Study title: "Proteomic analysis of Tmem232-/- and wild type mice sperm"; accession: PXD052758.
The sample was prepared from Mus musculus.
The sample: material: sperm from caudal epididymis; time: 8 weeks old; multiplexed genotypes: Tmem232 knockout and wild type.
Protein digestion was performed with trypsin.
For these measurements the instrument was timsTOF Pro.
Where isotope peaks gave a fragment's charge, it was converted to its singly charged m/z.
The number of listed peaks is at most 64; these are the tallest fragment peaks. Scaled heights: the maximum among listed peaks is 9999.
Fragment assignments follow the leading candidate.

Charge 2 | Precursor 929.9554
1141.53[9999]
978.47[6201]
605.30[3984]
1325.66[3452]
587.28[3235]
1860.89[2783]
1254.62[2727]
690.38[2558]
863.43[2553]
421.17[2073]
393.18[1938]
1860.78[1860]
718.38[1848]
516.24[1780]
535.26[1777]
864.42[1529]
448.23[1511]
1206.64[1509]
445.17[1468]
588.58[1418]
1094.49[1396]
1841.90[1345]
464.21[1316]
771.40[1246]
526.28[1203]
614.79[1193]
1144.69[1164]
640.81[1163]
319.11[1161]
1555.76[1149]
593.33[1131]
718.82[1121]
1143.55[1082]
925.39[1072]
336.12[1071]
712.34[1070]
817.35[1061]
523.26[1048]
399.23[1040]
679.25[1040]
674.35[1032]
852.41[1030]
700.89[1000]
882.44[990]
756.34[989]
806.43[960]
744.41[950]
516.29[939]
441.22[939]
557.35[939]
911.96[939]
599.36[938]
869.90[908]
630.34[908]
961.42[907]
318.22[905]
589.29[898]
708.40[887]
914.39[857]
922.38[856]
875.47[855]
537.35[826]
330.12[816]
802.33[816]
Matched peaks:
| m/z | ion |
|---|---|
| 1141.53 | y10 |
| 978.47 | y9 |
| 605.30 | b6 |
| 1325.66 | y12 |
| 587.28 | b6-H2O |
| 1254.62 | y11 |
| 690.38 | a7 |
| 863.43 | y8 |
| 421.17 | b4 |
| 393.18 | a4 |
| 718.38 | b7 |
| 516.24 | b5-H2O |
| 535.26 | y4 |
| 448.23 | y3 |
| 806.43 | y7 |
Match: TDGFLALYN[Deamidated]GLSASLC[Carbamidomethyl]R (likely)